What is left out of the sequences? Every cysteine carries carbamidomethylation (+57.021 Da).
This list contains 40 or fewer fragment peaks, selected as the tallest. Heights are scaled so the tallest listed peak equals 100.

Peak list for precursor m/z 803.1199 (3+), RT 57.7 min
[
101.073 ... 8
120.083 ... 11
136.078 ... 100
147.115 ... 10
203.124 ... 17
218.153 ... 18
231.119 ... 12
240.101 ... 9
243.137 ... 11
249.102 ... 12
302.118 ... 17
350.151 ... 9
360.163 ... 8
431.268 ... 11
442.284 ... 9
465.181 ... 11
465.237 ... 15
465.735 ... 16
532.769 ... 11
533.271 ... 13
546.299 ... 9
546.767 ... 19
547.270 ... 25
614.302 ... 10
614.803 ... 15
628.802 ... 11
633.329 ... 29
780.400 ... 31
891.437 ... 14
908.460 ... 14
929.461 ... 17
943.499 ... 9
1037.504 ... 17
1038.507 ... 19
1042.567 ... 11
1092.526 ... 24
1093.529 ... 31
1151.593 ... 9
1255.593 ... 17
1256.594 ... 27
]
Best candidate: MVELSVYNGVPHLLTPVVTNPK
Conf.: 0.60
Explained peaks: imm(Y) (136.078), y1 (147.115), a2 (203.124), b2 (231.119), b3 (360.163), b10 (1092.526), b10 13C (1093.529)

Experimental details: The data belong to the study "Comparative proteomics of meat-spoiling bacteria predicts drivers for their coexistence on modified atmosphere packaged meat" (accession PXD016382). Sample details: material: bacterial cells; medium: meat simulation medium; time: exponential growth phase. The protease used was trypsin. Recorded with HCD fragmentation (instrument: Q Exactive HF-X).